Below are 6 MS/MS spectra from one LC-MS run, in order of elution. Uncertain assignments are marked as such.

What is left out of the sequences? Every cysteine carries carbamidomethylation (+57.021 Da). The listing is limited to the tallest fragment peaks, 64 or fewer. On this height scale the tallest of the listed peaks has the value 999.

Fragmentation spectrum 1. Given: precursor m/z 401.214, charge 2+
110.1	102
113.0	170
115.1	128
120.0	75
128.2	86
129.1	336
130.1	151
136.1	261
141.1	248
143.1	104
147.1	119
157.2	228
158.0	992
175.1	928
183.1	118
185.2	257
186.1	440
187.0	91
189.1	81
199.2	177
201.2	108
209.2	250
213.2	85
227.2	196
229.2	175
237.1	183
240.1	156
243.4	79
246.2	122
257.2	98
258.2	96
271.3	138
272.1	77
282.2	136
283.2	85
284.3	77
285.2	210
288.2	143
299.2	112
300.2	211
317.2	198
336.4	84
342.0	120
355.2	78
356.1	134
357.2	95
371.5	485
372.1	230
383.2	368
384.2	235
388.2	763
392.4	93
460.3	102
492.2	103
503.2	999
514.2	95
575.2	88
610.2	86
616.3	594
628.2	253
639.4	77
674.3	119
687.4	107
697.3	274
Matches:
#1 NALDAAAR, probability 99%
Molecular formula: C32H56N12O12
Fragment matches: a2 (158.0); y1 (175.1); b2 (186.1); y2 (246.2); a3 (271.3); b3-NH3 (282.2); b3 (299.2); y3 (317.2); y4 (388.2); p-H2O++ (392.4); y5 (503.2); y6 (616.3); y7 (687.4)

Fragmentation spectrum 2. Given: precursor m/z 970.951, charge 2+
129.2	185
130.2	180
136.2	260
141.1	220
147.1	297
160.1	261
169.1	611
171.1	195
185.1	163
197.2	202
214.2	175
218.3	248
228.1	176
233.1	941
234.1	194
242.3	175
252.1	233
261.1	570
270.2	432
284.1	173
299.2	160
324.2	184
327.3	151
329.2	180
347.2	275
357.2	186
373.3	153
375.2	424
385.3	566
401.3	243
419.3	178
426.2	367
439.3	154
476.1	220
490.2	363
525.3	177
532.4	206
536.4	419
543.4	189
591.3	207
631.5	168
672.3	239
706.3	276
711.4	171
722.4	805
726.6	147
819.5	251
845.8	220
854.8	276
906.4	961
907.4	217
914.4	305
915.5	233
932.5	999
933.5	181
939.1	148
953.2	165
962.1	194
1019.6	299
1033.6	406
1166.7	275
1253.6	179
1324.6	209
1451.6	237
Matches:
#1 M(+15.99)LNDPTGYTPIWGGSTSK, probability 90%
Molecular formula: C85H129N21O29S
Fragment matches: y1-H2O (129.2); immonium Y (136.2); y1 (147.1); a2 (233.1); y2 (234.1); b2 (261.1); a3 (347.2); b3-H2O (357.2); b3 (375.2); b4 (490.2); y6 (536.4); y7 (722.4); y14++ (726.6); y9 (932.5); y9 isotope (933.5); p-H2O++ (962.1); y10 (1033.6); y12 (1253.6); y14 (1451.6)

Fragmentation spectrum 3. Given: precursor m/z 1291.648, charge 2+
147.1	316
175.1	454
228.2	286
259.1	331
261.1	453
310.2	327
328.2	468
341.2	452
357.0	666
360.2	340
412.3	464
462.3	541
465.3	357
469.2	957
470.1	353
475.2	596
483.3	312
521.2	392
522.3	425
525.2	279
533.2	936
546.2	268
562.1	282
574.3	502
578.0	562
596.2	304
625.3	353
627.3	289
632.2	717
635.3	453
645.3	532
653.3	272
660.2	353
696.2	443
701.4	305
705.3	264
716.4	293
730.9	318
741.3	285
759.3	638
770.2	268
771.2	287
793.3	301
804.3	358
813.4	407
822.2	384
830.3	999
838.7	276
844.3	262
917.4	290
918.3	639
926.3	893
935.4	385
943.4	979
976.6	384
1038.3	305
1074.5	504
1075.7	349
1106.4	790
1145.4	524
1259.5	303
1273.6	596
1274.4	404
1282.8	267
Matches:
#1 NILAIQSHVVFGHAGNSAAEFPM(+15.99)R, probability 75%
#2 M(+15.99)EVIESVNIHDDIKIGTPERDR, probability 5%
Fragment matches (top candidate): y1 (175.1); b2 (228.2); b3 (341.2); b4 (412.3); b5 (525.2); b6 (653.3); y16-H2O++ (844.3); b9 (976.6); y9 (1038.3); p-H2O++ (1282.8)

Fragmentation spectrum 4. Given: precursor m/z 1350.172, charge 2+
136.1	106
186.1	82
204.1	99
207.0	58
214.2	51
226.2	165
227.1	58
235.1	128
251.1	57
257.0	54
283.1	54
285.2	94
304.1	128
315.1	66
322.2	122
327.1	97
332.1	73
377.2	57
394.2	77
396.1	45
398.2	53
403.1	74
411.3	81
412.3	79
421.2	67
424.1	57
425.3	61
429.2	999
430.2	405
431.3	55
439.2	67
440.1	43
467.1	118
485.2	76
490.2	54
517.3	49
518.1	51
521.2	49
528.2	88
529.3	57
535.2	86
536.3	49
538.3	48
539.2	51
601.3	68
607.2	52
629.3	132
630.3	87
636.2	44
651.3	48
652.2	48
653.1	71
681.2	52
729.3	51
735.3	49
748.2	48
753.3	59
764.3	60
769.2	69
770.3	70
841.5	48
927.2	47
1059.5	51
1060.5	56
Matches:
#1 AYSYVNAPDNPNLEFYLVTVPQGK, probability 90%
Molecular formula: C125H183N29O38
Fragment matches: immonium Y (136.1); y2-H2O (186.1); y2 (204.1); a2 (207.0); b2 (235.1); b3-H2O (304.1); y3-NH3 (315.1); b3 (322.2); y3 (332.1); y4-H2O (411.3); y4 (429.2); y4 isotope (430.2); b4-H2O (467.1); b4 (485.2); y5 (528.2); y6 (629.3); b6-NH3 (681.2); y8 (841.5)

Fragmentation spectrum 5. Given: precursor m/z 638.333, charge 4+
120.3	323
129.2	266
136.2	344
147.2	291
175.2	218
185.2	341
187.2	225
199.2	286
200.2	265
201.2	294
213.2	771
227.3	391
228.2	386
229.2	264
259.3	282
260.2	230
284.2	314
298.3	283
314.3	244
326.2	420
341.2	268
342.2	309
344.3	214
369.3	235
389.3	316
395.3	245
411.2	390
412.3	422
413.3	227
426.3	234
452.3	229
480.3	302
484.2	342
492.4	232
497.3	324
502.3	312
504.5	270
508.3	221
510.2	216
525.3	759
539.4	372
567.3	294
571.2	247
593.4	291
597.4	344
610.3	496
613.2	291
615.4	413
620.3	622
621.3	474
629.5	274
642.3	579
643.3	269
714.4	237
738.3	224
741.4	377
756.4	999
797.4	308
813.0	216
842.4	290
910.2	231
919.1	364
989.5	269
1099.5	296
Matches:
#1 SSVDILVPDLPESVADATVATWHK, probability 99%
Molecular formula: C114H180N28O38
Fragment matches: y1 (147.2); b2 (175.2); y2 (284.2); b4 (389.3); y3-H2O (452.3); b5-H2O (484.2); b5 (502.3); y4 (571.2); b6-H2O (597.4); y17+++ (613.2); b6 (615.4); y5 (642.3); b7 (714.4); y6 (741.4); y14++ (756.4); y15++ (813.0); y7 (842.4); y17-H2O++ (910.2); y17++ (919.1); y10 (1099.5)

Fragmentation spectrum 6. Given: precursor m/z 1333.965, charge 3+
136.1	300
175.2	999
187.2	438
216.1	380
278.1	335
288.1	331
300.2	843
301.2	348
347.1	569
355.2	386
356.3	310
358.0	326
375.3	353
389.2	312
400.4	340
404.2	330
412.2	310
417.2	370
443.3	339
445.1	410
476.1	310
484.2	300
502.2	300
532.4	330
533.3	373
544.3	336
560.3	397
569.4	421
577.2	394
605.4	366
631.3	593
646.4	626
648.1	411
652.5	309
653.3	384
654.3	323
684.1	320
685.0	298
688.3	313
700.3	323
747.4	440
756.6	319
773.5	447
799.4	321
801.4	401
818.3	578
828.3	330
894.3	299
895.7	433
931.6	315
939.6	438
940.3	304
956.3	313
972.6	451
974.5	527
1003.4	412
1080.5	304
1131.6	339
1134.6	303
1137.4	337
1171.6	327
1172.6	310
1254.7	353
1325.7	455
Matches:
#1 DAIYNAGLLYGVAGPGPEGGHGDLPDVDQAGEFTWLGDR, probability 90%
Molecular formula: C178H259N47O59
Fragment matches: immonium Y (136.1); y1 (175.2); b2 (187.2); b3 (300.2); y3 (347.1); b5 (577.2); y5 (646.4); y6 (747.4); b8 (818.3); y7 (894.3); b9 (931.6); y9 (1080.5)

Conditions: The sample was prepared from Salmonella phage SPN3US. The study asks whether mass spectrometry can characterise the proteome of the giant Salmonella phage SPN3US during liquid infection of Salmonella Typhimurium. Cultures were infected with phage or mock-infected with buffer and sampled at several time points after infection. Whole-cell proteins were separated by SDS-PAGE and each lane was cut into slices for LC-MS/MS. The digesting enzyme was trypsin. Which instrument? Orbitrap Fusion Lumos. Fragment m/z values are accurate only to about 0.5.